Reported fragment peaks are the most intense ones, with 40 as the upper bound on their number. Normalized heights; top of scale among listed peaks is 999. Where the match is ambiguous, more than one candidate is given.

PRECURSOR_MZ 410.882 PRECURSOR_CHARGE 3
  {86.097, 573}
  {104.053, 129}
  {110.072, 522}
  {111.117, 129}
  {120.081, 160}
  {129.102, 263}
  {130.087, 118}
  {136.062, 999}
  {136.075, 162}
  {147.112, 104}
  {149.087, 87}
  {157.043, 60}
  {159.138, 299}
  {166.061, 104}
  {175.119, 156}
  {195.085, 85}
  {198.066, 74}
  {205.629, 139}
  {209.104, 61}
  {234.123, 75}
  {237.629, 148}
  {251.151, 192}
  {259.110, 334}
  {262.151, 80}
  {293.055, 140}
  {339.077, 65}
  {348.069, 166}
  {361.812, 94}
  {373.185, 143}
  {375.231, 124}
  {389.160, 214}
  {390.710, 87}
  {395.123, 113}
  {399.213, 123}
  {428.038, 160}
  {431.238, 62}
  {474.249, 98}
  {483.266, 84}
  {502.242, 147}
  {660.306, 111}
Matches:
* LHAEGPNLHSR 75%
Fragment assignments: [(86.097, "imm L/I"), (110.072, "imm H"), (175.119, "y1"), (251.151, "b2"), (262.151, "y2"), (390.710, "y7^2"), (399.213, "y3")]

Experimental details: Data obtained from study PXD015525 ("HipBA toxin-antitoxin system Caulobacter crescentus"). The specimen is from Caulobacter vibrioides NA1000. Enzyme: trypsin. MS2 spectra: HCD, acquired on Q Exactive.